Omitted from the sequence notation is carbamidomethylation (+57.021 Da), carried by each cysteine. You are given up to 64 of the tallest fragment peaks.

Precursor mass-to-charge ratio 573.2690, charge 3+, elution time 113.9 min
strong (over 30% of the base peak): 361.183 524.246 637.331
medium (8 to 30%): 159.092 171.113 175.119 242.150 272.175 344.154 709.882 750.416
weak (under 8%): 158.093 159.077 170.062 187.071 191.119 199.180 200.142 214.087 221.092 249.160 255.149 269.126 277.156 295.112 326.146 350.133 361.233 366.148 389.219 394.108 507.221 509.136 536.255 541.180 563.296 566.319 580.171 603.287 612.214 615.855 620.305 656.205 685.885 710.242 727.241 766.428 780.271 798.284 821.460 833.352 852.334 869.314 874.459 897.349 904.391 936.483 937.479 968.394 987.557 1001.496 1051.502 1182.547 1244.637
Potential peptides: {"AVAFM(ox)MDDALLYGER": 0.98}
Modified residues: oxidation on M5
Error: +0.0 ppm
Explained intensity: 73%
Backbone bonds with an ion: 12 of 14
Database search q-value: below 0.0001
Source protein: Glutamate and aspartate transporter subunit periplasmic-binding component of ABC superfamily (gltI, Q1LRE1)
Measured neutral mass: 1716.785 Da
Labelled peaks: y4 (524.246); y5 (637.331); y3 (361.183); y1 (175.119); y6 (750.416); b2 (171.113); y3-NH3 (344.154); b3 (242.150); int. M(ox)MDD (509.136); int. LY-CO (249.160); y4-NH3 (507.221); int. DA (187.071); b9 (968.394); int. AFM(ox) (366.148); b8 (897.349); b5 (536.255); y10 (1182.547); y1-NH3 (158.093); int. FM(ox)MD (541.180); y9 (1051.502); int. DA-CO (159.077); y7 (821.460); int. YG (221.092); int. FM(ox) (295.112); int. M(ox)MD (394.108); y5-NH3 (620.305); int. YGE (350.133); b4 (389.219); b9-CH4SO (904.391); y8 isotope (937.479); y8 (936.483); b8-CH4SO (833.352); int. LY (277.156)

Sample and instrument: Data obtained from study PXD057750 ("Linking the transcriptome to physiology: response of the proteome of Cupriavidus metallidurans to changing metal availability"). The material is from Cupriavidus metallidurans CH34. Conditions of this sample: medium: Tris-buffered mineral salt medium with sodium gluconate. The protease here was trypsin. The instrument in this experiment was Orbitrap Exploris 480; ions were fragmented by HCD.